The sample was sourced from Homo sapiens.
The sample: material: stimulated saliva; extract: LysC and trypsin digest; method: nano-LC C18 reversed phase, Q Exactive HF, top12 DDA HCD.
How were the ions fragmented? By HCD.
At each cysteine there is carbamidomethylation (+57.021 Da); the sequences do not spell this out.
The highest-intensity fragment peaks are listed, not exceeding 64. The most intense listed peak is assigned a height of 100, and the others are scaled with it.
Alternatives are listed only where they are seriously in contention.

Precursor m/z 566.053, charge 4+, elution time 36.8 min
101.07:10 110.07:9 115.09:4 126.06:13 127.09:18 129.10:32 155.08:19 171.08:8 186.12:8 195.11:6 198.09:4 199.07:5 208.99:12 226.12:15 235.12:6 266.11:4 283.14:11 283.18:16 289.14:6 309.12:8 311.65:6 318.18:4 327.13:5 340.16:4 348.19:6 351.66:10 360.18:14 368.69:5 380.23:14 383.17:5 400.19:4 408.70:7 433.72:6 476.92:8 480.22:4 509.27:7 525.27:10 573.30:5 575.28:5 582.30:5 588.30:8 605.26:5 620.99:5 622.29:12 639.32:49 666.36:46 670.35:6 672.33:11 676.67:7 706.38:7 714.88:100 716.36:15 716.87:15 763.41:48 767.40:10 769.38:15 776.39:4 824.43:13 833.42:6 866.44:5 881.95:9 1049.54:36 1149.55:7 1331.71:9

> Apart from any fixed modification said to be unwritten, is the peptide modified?
No, none.

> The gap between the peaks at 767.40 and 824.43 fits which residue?
The separation is 57.03, consistent with glycine (G) at residue mass 57.02.

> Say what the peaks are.
y4 348.19
y6 +PQ 573.30
y7 +P 670.35
y8 +P 767.40
y9 +G 824.43
y11 +PQ 1049.54
y11(2+) 525.27
y14 +PGK 1331.71
y14(2+) 666.36
y15(2+) +P 714.88
y15(3+) 476.92
y16(2+) +P 763.41
y16(3+) 509.27
b6 582.30
b7 +G 639.32
b8(2+) +P 368.69
b9 +P 833.42
y1-H2O 129.10
y15-NH3(2+) 706.38
b4-NH3 340.16
b6-NH3(2+) 283.14
b7-NH3 622.29
b7-NH3(2+) 311.65
b8-NH3(2+) 360.18
b9-NH3(2+) 408.70
GP-CO internal 127.09
GP internal 155.08
GK internal 186.12
PP internal 195.11
PQ internal 226.12
PGK internal 283.18
PPGK internal 380.23
imm(Q) 101.07

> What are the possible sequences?
* GGNKPQGPPPPGKPQGPPPQGGSK (99%)

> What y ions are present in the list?
y4, y6, y7, y8, y9, y11, y14, y15 and y16.

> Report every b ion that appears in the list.
b6, b7, b8 and b9.